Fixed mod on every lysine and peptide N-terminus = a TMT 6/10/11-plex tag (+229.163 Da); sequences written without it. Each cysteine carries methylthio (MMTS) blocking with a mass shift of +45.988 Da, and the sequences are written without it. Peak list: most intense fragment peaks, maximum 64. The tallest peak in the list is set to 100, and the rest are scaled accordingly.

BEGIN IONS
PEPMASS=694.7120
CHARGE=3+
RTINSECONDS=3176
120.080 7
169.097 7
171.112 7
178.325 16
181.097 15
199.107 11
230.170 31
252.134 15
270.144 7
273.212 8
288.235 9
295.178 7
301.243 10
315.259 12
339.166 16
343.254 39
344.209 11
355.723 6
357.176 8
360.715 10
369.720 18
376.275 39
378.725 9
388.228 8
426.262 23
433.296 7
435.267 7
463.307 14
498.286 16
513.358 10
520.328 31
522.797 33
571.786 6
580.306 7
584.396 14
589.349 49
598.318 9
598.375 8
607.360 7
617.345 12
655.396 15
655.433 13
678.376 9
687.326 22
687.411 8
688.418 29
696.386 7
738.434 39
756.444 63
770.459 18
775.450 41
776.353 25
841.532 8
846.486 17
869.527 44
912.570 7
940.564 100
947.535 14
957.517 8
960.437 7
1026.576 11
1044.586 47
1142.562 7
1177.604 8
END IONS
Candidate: IPGTGTLAPTASVS[Phospho]GSK
Assignment confidence: secure, 99%
Calculated mass: 2081.1175 Da
Mass error: -1.6 ppm
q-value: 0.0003
Protein match: Reticulon-2 (Rtn2, O70622)
Position in protein: 451-467
Protein's organism: Mus musculus
Fragment assignments:
169.10: int AP
171.11: int PT-28
181.10: int PT-18
199.11: int PT
230.17: tag ion
252.13: int APT-18
270.14: int APT
295.18: y4-98(2+)
315.26: a1
343.25: b1
357.18: int PTAS
376.28: y1
388.23: y6-98(2+)
463.31: y2
520.33: y3
522.80: y9-98(2+)
571.79: y9(2+)
589.35: y4-98
598.38: b4
655.40: b5
687.33: y4
688.42: y5-98
738.43: b6-18
756.44: b6
775.45: y6-98
841.53: a7
846.49: y7-98
869.53: b7
912.57: a8
940.56: b8
947.54: y8-98
1044.59: y9-98
1142.56: y9

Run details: The sample derives from Mus musculus. The sample: strain: C57BL/6J; material: quadriceps muscle; extract: TiO2 phosphopeptide enrichment (acetyl-lysine flow-through); sex: female; mixed groups: young, aged, aged + Corylin, pooled reference. Protease: trypsin. Instrument = Orbitrap Fusion Lumos.